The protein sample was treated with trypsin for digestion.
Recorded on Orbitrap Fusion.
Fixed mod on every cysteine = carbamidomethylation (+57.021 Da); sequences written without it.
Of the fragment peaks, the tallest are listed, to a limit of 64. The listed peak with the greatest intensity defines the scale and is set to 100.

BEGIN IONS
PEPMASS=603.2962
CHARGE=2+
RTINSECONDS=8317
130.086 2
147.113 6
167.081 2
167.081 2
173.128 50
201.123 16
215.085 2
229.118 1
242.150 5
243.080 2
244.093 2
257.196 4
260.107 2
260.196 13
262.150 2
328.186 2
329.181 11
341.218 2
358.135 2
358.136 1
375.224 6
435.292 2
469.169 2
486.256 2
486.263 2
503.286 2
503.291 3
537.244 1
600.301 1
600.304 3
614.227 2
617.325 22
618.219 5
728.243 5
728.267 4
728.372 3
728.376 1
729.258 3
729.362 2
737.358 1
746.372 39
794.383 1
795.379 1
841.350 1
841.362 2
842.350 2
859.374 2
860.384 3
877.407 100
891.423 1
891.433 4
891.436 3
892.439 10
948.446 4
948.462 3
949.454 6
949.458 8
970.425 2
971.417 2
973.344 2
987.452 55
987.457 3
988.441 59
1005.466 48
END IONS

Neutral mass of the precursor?
It comes to 1204.578 Da, via (m/z − 1.00728) × 2.

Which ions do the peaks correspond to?
y1 +K 147.11
y2 +L 260.20
y3 +D 375.22
y4 +Q 503.29
y5 +N 617.33
y6 +E 746.37
y7 +M 877.41
y8 +Q 1005.47
b2 +SL 201.12
b3 +Q 329.18
y1-NH3 130.09
y4-NH3 486.26
y5-NH3 600.30
y7-NH3 860.38
y8-H2O 987.46
y8-NH3 988.44
a2 173.13
internal DL 229.12
internal LQ 242.15
internal EN 244.09
internal QM 260.11
internal NQD 358.14

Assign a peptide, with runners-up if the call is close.
SLQMENQDLK (confidence 99%)